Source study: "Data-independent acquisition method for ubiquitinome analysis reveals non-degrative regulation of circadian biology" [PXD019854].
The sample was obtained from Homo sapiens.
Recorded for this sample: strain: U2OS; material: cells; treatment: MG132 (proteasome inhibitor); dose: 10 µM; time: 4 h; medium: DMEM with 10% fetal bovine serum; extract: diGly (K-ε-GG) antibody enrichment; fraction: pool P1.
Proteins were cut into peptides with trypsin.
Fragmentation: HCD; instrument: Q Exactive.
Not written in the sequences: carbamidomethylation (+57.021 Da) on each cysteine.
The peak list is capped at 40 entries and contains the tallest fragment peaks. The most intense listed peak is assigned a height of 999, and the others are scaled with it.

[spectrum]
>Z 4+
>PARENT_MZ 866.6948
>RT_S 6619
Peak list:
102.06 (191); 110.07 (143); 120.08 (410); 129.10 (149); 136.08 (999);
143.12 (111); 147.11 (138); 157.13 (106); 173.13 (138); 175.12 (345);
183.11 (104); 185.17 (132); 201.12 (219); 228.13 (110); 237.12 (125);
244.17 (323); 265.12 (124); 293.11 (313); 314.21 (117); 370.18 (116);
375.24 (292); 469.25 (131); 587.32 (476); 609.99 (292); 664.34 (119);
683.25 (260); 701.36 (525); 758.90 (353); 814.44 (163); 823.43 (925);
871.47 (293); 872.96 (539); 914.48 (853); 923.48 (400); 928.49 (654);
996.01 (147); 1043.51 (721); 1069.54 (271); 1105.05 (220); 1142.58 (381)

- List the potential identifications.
  (-17.03)-QAHTM(+15.99)DPQLRLLLEVTYEAIVDGGINPDSLR
Confidence in the match: 99%

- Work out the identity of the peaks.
  102.06: immonium E
110.07: immonium H
136.08: immonium Y
173.13: VT-CO internal
175.12: y1+
183.11: VT-H2O internal
201.12: VT internal
228.13: IN internal
237.12: y4-NH3++
265.12: TY internal
293.11: YE internal
375.24: y3+
587.32: y5+
683.25: b6+
701.36: y6+
758.90: b13++
814.44: y7+
823.43: b14++
871.47: y8+
872.96: b15++
914.48: b16-H2O++
923.48: b16++
928.49: y9+
996.01: b17-H2O++
1043.51: y10+
1069.54: b18++
1105.05: b19++
1142.58: y11+